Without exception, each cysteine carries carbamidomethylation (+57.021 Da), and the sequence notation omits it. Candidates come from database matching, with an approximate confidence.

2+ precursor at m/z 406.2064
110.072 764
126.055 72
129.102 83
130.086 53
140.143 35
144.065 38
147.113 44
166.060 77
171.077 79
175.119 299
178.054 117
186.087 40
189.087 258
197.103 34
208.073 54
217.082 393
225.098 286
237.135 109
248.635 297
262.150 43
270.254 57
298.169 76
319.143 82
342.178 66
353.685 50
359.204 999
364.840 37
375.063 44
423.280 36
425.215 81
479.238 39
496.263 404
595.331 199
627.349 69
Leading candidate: SEVHPSR
ID confidence: 0.99
Modified residues: none
Calculated monoisotopic mass: 810.3984 Da
Matched intensity: 74%
Taxon: Homo sapiens
Termini: one end was not made by the enzyme
Interpreted peaks:
110.072 764 H immonium
126.055 72 none
129.102 83 none
130.086 53 none
140.143 35 none
144.065 38 none
147.113 44 none
166.060 77 none
171.077 79 none
175.119 299 y1+
178.054 117 none
186.087 40 none
189.087 258 a2+
197.103 34 none
208.073 54 none
217.082 393 b2+
225.098 286 none
237.135 109 internal-VH
248.635 297 y4++
262.150 43 y2+
270.254 57 none
298.169 76 y5++
319.143 82 none
342.178 66 y3-NH3+
353.685 50 y6-H2O++
359.204 999 y3+
364.840 37 none
375.063 44 none
423.280 36 none
425.215 81 none
479.238 39 y4-NH3+
496.263 404 y4+
595.331 199 y5+
627.349 69 none

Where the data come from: Digestion of the proteins employed trypsin. Recorded with HCD fragmentation (instrument: Q Exactive).